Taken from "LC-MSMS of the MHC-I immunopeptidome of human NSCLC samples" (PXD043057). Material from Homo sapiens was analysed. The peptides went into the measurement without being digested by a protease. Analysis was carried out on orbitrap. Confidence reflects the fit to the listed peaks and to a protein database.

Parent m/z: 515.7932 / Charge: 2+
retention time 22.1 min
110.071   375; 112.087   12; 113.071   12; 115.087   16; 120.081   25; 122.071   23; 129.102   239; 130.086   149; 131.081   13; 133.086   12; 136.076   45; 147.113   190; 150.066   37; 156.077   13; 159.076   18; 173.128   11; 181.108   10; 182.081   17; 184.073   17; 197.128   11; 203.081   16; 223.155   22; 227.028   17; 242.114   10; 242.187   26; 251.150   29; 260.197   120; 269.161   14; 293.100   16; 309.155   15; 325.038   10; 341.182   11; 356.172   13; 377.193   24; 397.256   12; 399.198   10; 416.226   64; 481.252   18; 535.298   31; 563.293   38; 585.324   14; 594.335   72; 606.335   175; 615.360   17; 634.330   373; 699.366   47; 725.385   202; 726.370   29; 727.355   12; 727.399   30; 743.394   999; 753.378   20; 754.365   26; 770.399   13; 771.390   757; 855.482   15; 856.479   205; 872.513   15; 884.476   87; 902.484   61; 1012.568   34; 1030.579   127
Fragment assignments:
- imm(H), 110.07
- imm(R-NH3), 112.09
- imm(F), 120.08
- y1-H2O, 129.10
- y1-NH3, 130.09
- a2, 131.08
- y1, 147.11
- b2, 159.08
- internal HL-CO, 223.16
- b3-H2O, 242.11
- y2-H2O, 242.19
- internal HL, 251.15
- y2, 260.20
- b6-NH3²⁺, 309.16
- internal FAH, 356.17
- b7-H2O²⁺, 377.19
- y3, 397.26
- b4-NH3, 399.20
- b4, 416.23
- a5, 535.30
- b5, 563.29
- a6, 606.34
- y5, 615.36
- b6, 634.33
- a7, 743.39
- b7-H2O, 753.38
- b7-NH3, 754.37
- b7, 771.39
- y7-NH3, 855.48
- a8, 856.48
- y7, 872.51
- b8, 884.48
- prec, 1030.58
Proposed peptides:
- GTTRFAHLK [99%]
PTMs: none | Elemental formula: C46H75N15O12 | Precursor error: -0.1 ppm | Share of listed intensity explained: 84% | Bond coverage: 6 of 8 | Source protein: Transmembrane protein 131-like (TMEM131L, A2VDJ0) | Location: 561-569 | Organism: Homo sapiens